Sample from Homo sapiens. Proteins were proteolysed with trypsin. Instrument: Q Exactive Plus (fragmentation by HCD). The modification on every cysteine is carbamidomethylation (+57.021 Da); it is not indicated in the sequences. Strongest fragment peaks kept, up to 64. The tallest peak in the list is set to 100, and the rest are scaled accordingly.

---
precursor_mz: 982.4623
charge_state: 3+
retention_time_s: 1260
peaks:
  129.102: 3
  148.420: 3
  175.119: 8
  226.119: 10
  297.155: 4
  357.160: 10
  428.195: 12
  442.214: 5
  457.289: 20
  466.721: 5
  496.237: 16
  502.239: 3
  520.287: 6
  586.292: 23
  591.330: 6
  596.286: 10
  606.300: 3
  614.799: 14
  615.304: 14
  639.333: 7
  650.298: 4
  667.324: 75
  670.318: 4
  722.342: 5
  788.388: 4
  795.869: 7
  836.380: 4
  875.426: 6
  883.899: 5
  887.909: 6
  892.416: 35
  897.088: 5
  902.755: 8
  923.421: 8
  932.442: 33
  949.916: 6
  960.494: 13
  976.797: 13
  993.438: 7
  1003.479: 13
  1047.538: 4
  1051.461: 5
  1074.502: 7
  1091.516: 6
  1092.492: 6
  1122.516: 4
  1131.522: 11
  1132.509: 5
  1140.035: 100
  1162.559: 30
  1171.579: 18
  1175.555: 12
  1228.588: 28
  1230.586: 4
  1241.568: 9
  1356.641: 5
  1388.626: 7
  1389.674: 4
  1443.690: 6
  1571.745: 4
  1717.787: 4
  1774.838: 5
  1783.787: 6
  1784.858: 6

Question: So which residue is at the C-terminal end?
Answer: Arginine, R.

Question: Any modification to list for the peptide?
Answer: Yes. Present: cyclisation to pyroglutamate on the N-terminus.

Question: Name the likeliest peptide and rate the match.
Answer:
1) [Gln->pyro-Glu]-QKPQMAPPVSDPENSQGPAAGSSDEPGKR (confidence 99%)

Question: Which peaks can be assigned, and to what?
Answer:
y23(2+): 1140.035
b6: 667.324
y18(2+): 892.416
y9: 932.442
b11: 1162.559
y13: 1228.588
y12(2+): 586.292
y4: 457.289
y12: 1171.579
internal PPVSD: 496.237
y13(2+) M+1: 615.304
y13(2+): 614.799
parent-NH3(3+): 976.797
b9: 960.494
y10: 1003.479
internal PQMA: 428.195
y24(2+): 1175.555
y23-NH3(2+): 1131.522
internal PQ: 226.119
internal PQM: 357.160
b5: 596.286
y1: 175.119
y27(3+): 902.755
a6: 639.333
y20(2+): 993.438
b13: 1388.626
y11: 1074.502
y8: 875.426
b17(2+): 887.909
y18: 1783.787
y15: 1443.690
y22(2+): 1091.516
y19(2+): 949.916
y14: 1356.641
b17: 1774.838
y9(2+): 466.721
y15(2+): 722.342
y18-NH3(2+): 883.899
b16: 1717.787
b6-NH3: 650.298
b10: 1047.538
y14-NH3(2+): 670.318
y7: 788.388
internal GPAA: 297.155
b15-H2O: 1571.745
y10(2+): 502.239